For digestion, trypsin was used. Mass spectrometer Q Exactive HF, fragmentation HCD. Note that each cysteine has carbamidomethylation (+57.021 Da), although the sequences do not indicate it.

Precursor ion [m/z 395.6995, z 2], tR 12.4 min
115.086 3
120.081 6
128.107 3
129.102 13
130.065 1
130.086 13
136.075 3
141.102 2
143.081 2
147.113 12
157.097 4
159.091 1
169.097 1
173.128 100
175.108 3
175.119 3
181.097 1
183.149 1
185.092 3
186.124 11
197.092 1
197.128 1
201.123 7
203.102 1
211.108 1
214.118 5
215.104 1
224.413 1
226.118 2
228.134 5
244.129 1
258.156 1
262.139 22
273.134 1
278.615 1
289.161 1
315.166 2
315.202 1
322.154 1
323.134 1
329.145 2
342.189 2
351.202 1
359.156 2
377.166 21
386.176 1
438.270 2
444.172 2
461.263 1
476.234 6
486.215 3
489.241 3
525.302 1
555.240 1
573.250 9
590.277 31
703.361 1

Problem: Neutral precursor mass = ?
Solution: 789.384 Da = 2 × (m/z − 1.00728).

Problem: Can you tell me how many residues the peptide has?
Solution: 7 amino acid residues.

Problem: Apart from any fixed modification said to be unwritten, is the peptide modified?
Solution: No, none.

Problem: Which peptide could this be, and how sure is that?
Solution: SLNVDDK
Confidence: confident

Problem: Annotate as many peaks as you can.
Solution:
m/z 129.102: y1-H2O
m/z 130.086: y1-NH3
m/z 147.113: y1
m/z 173.128: a2
m/z 186.124: int(NV-CO)
m/z 201.123: b2
m/z 214.118: int(NV)
m/z 215.104: int(VD)
m/z 228.134: int(LN)
m/z 244.129: y2-H2O
m/z 262.139: y2
m/z 315.166: b3
m/z 329.145: int(NVD)
m/z 359.156: y3-H2O
m/z 377.166: y3
m/z 444.172: int(NVDD)
m/z 476.234: y4
m/z 573.250: y5-NH3
m/z 590.277: y5
m/z 703.361: y6

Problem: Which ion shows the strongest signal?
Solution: The peak at m/z 173.128 belongs to a2, i.e. the first 2 residues (SL), charge 1+, minus CO.

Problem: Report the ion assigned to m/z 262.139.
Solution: m/z 262.139, ion y2, the last 2 residues (DK), charge 1+.

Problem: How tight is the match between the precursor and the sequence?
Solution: Error in ppm: -3.0 (calculated m/z 395.7007).

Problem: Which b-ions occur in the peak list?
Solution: b2 and b3.